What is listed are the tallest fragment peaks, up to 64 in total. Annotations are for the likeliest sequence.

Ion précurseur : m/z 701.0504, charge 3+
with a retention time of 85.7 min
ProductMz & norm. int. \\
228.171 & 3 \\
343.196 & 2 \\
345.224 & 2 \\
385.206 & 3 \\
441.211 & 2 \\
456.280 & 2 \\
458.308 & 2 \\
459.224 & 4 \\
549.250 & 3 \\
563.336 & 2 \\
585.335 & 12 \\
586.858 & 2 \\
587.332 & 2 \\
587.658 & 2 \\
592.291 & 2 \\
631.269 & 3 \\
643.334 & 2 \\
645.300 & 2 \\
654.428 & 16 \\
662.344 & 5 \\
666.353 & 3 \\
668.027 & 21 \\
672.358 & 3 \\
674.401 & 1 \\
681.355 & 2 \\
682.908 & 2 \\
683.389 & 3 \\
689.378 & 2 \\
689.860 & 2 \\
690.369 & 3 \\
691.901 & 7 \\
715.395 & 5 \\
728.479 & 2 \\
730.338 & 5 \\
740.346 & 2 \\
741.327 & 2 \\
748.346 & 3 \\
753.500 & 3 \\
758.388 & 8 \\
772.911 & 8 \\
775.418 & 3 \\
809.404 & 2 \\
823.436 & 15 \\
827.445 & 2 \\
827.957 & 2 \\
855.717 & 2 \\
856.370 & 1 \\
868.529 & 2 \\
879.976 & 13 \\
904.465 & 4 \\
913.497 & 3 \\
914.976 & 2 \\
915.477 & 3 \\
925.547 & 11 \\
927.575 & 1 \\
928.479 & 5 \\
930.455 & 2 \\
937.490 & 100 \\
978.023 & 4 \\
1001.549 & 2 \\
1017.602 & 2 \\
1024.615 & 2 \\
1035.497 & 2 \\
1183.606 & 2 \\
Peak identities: 715.395 y_12++, 772.911 y_13++, 823.436 y_14++, 879.976 y_15++, 937.490 y_16++, 1001.549 y_17++, 668.027 y_17+++, 228.171 b_2, 343.196 b_3, 456.280 b_4, 672.358 b_6, 930.455 b_8, 913.497 b_16++, 978.023 b_17++, 928.479 y_16-H2O++, 592.291 b_11-H2O++
Putative peptide: VKDLTDEEIASLRELIEK
Reliability: 99%
Modifications: none | Elemental formula: C91H157N23O33 | Precursor mass error: -1.0 ppm | Bond coverage: 9 of 17 | Stretches of unproven order: I9-I16

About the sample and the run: Proteins were digested with trypsin. Fragmentation by CID; spectra measured on LTQ Orbitrap Velos.